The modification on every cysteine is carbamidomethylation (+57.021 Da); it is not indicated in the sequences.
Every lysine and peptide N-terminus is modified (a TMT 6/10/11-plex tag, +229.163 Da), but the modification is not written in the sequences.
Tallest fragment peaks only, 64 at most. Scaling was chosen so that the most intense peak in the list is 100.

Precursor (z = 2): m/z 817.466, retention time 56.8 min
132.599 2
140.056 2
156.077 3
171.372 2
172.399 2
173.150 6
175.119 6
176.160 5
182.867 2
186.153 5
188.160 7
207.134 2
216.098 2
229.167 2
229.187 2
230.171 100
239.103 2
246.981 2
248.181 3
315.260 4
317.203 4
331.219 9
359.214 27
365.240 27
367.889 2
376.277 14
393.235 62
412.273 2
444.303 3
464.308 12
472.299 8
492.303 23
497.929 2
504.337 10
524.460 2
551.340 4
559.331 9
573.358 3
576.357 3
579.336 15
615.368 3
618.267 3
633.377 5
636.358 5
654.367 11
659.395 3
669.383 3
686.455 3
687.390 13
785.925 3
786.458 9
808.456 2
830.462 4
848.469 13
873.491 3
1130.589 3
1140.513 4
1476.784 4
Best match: ELSQVSQEQK - 0.99
Elemental formula: C64[13C]8H122N16[15N]2O24
Theoretical neutral mass: 1632.9088 Da
Intensity explained: 48%
Protein match: Cingulin-like protein 1 (Cgnl1, Q6AW69)
Organism: Mus musculus
Measured neutral mass: 1632.917 Da
Interpreted peaks: 230.17 cleaved tag | 331.22 a1 | 359.21 b1 | 376.28 y1 | 444.30 a2 | 472.30 b2 | 504.34 y2 | 559.33 b3 | 615.37 y3-H2O | 633.38 y3 | 659.40 a4 | 669.38 b4-H2O | 687.39 b4 | 786.46 b5 | 808.46 precursor-H2O++ | 830.46 y5-H2O | 848.47 y5 | 873.49 b6 | 1130.59 b8

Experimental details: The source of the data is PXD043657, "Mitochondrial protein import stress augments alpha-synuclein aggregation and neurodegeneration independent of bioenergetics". This sample is of Mus musculus origin. Recorded for this sample: material: spinal cord, Triton X-100 insoluble fraction; extract: 0.5% Triton X-100 insoluble fraction. Protease used: trypsin. Measurements were performed with Orbitrap Fusion Lumos as the instrument.